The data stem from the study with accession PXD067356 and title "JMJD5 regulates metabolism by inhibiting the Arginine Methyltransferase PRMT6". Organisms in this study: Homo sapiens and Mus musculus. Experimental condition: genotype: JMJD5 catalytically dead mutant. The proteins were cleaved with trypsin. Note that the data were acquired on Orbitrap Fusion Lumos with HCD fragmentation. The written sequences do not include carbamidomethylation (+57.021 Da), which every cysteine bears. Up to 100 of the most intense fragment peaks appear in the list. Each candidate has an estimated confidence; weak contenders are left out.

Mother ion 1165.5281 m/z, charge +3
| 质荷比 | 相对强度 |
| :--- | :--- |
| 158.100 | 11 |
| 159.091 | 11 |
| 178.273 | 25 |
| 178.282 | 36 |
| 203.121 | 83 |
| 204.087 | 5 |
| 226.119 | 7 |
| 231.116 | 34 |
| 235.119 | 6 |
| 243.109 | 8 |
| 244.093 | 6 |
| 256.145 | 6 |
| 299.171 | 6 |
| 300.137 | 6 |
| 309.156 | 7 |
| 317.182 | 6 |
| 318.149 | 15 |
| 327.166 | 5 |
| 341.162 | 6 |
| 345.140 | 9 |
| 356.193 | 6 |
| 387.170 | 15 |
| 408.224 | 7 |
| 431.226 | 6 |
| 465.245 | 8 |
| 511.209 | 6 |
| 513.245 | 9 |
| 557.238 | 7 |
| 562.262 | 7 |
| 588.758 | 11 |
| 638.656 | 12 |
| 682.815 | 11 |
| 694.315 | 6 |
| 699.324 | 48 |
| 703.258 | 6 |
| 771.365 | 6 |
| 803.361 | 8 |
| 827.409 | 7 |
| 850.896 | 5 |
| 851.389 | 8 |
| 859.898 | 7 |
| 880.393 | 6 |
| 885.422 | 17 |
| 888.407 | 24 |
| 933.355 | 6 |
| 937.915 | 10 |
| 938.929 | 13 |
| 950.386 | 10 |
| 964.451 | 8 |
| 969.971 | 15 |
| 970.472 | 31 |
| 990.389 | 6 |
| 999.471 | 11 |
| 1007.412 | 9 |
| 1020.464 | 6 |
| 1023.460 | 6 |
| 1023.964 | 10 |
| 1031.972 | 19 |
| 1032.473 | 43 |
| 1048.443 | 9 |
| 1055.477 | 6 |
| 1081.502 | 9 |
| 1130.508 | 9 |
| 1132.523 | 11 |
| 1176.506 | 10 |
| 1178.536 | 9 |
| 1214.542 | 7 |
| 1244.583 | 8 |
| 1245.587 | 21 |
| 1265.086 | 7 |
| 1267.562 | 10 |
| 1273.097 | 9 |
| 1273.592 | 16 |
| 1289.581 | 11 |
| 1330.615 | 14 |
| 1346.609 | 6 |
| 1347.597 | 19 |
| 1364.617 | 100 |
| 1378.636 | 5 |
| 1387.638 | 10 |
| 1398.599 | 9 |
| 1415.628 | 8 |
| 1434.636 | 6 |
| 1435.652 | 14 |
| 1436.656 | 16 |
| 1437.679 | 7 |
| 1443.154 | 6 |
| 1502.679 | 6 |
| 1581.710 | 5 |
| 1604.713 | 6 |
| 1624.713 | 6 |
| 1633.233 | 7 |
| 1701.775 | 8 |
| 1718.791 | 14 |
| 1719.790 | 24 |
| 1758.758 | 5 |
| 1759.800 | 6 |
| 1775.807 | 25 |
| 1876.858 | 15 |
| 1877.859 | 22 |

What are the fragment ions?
{"317.18": "y3 +QLG", "431.23": "y4 +N", "562.26": "y5 +M", "699.32": "y6 +H", "885.42": "y8 +SV", "999.47": "y9 +N", "1130.51": "y10 +M", "1267.56": "y11 +H", "1364.62": "y12 +P", "682.82": "y12²⁺", "1435.65": "y13 +A", "1718.79": "y15 +PW", "859.90": "y15²⁺", "1775.81": "y16 +G", "888.41": "y16²⁺", "1876.86": "y17 +T", "938.93": "y17²⁺", "1031.97": "y18²⁺ +W", "1081.50": "y19²⁺ +V", "1244.58": "y22²⁺ +PQT", "1273.10": "y23²⁺ +G", "231.12": "b2 +MV", "318.15": "b3 +S", "950.39": "b9", "1007.41": "b10 +G", "299.17": "y3-H2O", "557.24": "y10-NH3²⁺", "1346.61": "y12-H2O", "1347.60": "y12-NH3", "1604.71": "y14-NH3", "850.90": "y15-H2O²⁺", "851.39": "y15-NH3²⁺", "1023.46": "y18-NH3²⁺", "1378.64": "y25-NH3²⁺", "1443.15": "y26-NH3²⁺", "300.14": "b3-H2O", "387.17": "b4-H2O", "933.36": "b9-NH3", "990.39": "b10-NH3", "1415.63": "b14-NH3", "1701.78": "b16-H2O", "1758.76": "b17-H2O", "203.12": "a2", "226.12": "int PQ", "235.12": "int PH", "243.11": "int NQ", "244.09": "int EN", "309.16": "int PQT-H2O", "327.17": "int PQT", "341.16": "int GPW", "345.14": "int TEN", "356.19": "int NQL", "511.21": "int HMNQ", "159.09": "imm. W", "1023.96": "y18-NH3²⁺ 13C", "1032.47": "y18²⁺ 13C", "1273.59": "y23²⁺ 13C", "1436.66": "y13 13C", "1719.79": "y15 13C", "1877.86": "y17 13C"}

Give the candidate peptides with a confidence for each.
MVSSSTENNGPQTVWTGPWAPHMNSVHMNQLG
Confidence: almost certain